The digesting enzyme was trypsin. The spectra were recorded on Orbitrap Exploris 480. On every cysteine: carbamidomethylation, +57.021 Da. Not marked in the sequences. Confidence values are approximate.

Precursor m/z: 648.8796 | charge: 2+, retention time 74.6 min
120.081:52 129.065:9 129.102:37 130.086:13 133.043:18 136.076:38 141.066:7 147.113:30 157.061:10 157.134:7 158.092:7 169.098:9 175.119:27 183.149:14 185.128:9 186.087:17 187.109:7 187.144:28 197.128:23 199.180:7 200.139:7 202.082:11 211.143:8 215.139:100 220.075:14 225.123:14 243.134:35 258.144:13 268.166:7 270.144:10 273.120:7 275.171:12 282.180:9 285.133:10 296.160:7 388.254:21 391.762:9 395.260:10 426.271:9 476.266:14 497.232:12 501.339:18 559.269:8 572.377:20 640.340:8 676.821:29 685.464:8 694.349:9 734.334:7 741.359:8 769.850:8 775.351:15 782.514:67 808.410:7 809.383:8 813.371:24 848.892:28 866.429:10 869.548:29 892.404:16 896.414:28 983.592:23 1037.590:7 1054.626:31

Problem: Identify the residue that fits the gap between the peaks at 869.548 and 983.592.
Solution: The gap comes to 114.044. The residue that fits is asparagine (N), residue mass 114.043.

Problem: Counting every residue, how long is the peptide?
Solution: Peptide length = 12 residues.

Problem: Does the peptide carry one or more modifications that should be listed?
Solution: None.

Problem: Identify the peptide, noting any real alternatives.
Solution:
1. ELANSPLALLQK	confident, 99%

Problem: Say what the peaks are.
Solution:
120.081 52 none
129.065 9 none
129.102 37 y1-H2O
130.086 13 y1-NH3
133.043 18 none
136.076 38 none
141.066 7 none
147.113 30 y1
157.061 10 none
157.134 7 int LA-CO
158.092 7 int AN-CO
169.098 9 none
175.119 27 none
183.149 14 int PL-CO
185.128 9 int LA
186.087 17 int AN
187.109 7 none
187.144 28 none
197.128 23 none
199.180 7 none
200.139 7 none
202.082 11 int NS
211.143 8 int PL
215.139 100 a2
220.075 14 none
225.123 14 b2-H2O
243.134 35 b2
258.144 13 y2-NH3
268.166 7 none
270.144 10 none
273.120 7 int ANS
275.171 12 y2
282.180 9 int PLA
285.133 10 none
296.160 7 b3-H2O
388.254 21 y3
391.762 9 y7++
395.260 10 none
426.271 9 y8-H2O++
476.266 14 none
497.232 12 b5-H2O
501.339 18 y4
559.269 8 none
572.377 20 y5
640.340 8 none
676.821 29 none
685.464 8 y6
694.349 9 none
734.334 7 none
741.359 8 none
769.850 8 none
775.351 15 none
782.514 67 y7
808.410 7 none
809.383 8 none
813.371 24 none
848.892 28 none
866.429 10 none
869.548 29 y8
892.404 16 none
896.414 28 none
983.592 23 y9
1037.590 7 y10-NH3
1054.626 31 y10

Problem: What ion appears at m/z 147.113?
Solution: m/z 147.113 corresponds to y1, i.e. the last residue (K), charge 1+.